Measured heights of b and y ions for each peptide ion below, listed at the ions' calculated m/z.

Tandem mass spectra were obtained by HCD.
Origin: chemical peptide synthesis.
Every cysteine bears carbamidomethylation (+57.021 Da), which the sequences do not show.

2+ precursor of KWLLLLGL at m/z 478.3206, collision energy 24
132.1019	43	y_1
189.1234	100	y_2
302.2074	30	y_3
315.1815	3	b_2
327.7205	1	b_5^2+
384.2625	5	b_6^2+
412.7733	6	b_7^2+
415.2915	11	y_4
428.2656	13	b_3
528.3755	8	y_5
541.3497	21	b_4
641.4596	2	y_6
654.4337	79	b_5
767.5178	100	b_6
824.5392	63	b_7

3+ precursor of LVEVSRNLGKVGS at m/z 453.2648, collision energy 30
106.0499	6	y_1
163.0713	3	y_2
213.1598	23	b_2
262.1397	5	y_3
342.2024	3	b_3
390.2347	2	y_4
415.7458	1	y_8^2+
447.2562	6	y_5
456.2691	2	b_8^2+
459.2618	10	y_9^2+
508.7960	24	y_10^2+
573.3173	100	y_11^2+
622.8515	29	y_12^2+
674.3832	1	y_7
798.4468	2	b_7
917.5163	3	y_9
1016.5847	1	y_10

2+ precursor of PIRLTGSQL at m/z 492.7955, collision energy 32
132.1019	54	y_1
211.1441	9	b_2
240.6683	2	b_4^2+
260.1605	6	y_2
291.1921	8	b_5^2+
319.7029	12	b_6^2+
347.1925	2	y_3
363.2189	24	b_7^2+
367.2452	24	b_3
427.2481	17	b_8^2+
480.3293	13	b_4
581.3770	29	b_5
638.3984	59	b_6
725.4304	100	b_7
774.4468	22	y_7
853.4890	66	b_8
887.5309	13	y_8

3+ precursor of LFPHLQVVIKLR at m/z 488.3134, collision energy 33
175.1190	37	y_1
261.1598	22	b_2
265.1947	7	y_4^2+
288.2030	17	y_2
314.7289	5	y_5^2+
416.2980	25	y_3
484.8344	21	y_8^2+
495.2714	3	b_4
529.3820	57	y_4
553.3638	83	y_9^2+
601.8903	100	y_10^2+
628.4504	32	y_5
675.4244	13	y_11^2+
727.5189	26	y_6
835.4825	6	b_7
855.5775	51	y_7
968.6615	62	y_8
1105.7205	4	y_9

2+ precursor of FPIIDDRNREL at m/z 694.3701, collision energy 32
132.1019	9	y_1
245.1284	60	b_2
344.1985	41	y_5^2+
358.2125	28	b_3
401.7119	100	y_6^2+
459.2254	9	y_7^2+
515.7675	15	y_8^2+
531.2885	15	y_4
564.3015	47	b_9^2+
572.3094	10	y_9^2+
586.3235	29	b_5
620.8359	70	y_10^2+
628.8228	45	b_10^2+
687.3896	52	y_5
701.3505	36	b_6
802.4166	37	y_6
917.4435	12	y_7
1030.5276	8	y_8
1127.5956	16	b_9

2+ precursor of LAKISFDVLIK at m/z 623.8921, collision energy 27
147.1128	15	y_1
185.1284	7	b_2
260.1969	11	y_2
313.2234	23	b_3
373.2809	7	y_3
426.3075	42	b_4
472.3493	14	y_4
494.2973	1	b_9^2+
513.3395	6	b_5
531.8315	100	y_9^2+
567.3501	33	y_10^2+
587.3763	5	y_5
660.4079	2	b_6
734.4447	12	y_6
775.4349	7	b_7
821.4767	94	y_7
874.5033	9	b_8
934.5608	78	y_8
987.5873	14	b_9
1062.6558	12	y_9
1133.6929	3	y_10

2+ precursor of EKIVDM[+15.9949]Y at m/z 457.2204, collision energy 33
182.0812	100	y_1
258.1448	24	b_2
329.1166	18	y_2
371.2289	31	b_3
444.1435	12	y_3
470.2973	16	b_4
585.3243	35	b_5
732.3597	9	b_6

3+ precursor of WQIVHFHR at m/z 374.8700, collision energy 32
156.5926	2	y_2^2+
175.1190	99	y_1
230.1268	4	y_3^2+
298.6562	76	y_4^2+
312.1779	45	y_2
315.1452	7	b_2
348.1904	19	y_5^2+
404.7325	4	y_6^2+
428.2292	1	b_3
459.2463	100	y_3
596.3052	74	y_4
695.3736	45	y_5
808.4576	3	y_6

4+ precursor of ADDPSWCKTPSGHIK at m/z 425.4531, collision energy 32
147.1128	26	y_1
187.0713	43	b_2
199.1315	1	y_3^2+
260.1969	12	y_2
302.0983	15	b_3
319.6847	34	y_6^2+
370.2085	5	y_7^2+
397.2558	7	y_3
399.1510	2	b_4
434.2560	1	y_8^2+
454.2773	10	y_4
466.5713	7	y_12^3+
486.1831	3	b_5
514.2713	17	y_9^2+
541.3093	26	y_5
607.3110	12	y_10^2+
638.3621	100	y_6
650.8270	21	y_11^2+
699.3533	14	y_12^2+
739.4097	25	y_7
867.5047	11	y_8
1027.5353	9	y_9